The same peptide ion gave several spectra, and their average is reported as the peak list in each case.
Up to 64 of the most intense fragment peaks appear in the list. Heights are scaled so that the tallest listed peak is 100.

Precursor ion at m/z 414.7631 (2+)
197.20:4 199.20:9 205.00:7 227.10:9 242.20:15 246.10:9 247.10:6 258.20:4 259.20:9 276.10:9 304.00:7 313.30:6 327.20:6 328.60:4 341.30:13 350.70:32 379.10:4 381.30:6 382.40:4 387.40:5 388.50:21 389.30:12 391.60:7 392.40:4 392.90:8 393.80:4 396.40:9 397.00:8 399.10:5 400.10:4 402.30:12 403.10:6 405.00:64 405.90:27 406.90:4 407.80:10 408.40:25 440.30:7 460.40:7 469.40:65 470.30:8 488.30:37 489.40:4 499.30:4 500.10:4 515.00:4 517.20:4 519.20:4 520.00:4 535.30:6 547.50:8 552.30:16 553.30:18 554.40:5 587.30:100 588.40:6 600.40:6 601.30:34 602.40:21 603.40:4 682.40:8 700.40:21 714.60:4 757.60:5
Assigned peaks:
m/z 276.10: y2
m/z 488.30: y4
m/z 587.30: y5
m/z 700.40: y6
m/z 350.70: y6(2+)
m/z 242.20: b3
m/z 341.30: b4
m/z 440.30: b5
m/z 553.30: b6
m/z 258.20: y2-H2O
m/z 259.20: y2-NH3
m/z 535.30: b6-H2O
m/z 489.40: y4+i
m/z 554.40: b6+i
m/z 588.40: y5+i
Top hit: AGIVVIEK
Probability: 99%
Formula: C38H69N9O11
Calculated mass: 827.5117 Da
Share of listed intensity explained: 35%
Protein: Diaminohydroxyphosphoribosylamino-pyrimidine deaminase (rib2, P87241)
Location: 379-386
Species: Schizosaccharomyces pombe

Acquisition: The specimen is from Schizosaccharomyces pombe. These are CID spectra. Expect fragment mass errors of up to 0.5 m/z.